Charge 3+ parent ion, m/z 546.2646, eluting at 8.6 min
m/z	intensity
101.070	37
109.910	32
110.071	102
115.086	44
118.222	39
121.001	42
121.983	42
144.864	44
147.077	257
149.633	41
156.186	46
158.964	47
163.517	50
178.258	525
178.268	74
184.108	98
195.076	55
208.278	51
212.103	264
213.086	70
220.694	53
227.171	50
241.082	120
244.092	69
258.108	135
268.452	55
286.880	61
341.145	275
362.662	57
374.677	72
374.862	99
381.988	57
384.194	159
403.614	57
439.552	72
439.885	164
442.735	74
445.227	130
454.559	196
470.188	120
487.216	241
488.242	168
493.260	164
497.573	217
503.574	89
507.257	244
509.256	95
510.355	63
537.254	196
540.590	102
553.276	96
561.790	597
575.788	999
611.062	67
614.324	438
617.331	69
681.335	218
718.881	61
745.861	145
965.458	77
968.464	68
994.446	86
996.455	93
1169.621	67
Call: [TMTpro]-HGDNREHPNEQ
Conf.: 0.99
PTMs: a TMTpro tag on the N-terminus
Theoretical neutral mass: 1635.7674 Da
Mass error: +2.8 ppm
Share of listed intensity explained: 41%
Organism: Mus musculus
Assignments: 101.07: Imm-Q; 110.07: Imm-H; 147.08: y1; 258.11: y2-H2O; 341.15: internal PNE; 442.74: b5++; 470.19: y4-NH3; 487.22: y4; 507.26: b6++; 537.25: internal NREH; 540.59: parent-NH3+++; 575.79: b7++; 614.32: b3; 681.34: b9++; 745.86: b10++

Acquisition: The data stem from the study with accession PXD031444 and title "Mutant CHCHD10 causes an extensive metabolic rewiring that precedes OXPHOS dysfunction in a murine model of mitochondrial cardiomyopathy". Organism: Mus musculus. Recorded for this sample: material: heart. The protein sample was treated with trypsin for digestion. Run on Orbitrap Fusion Lumos, fragmented with HCD.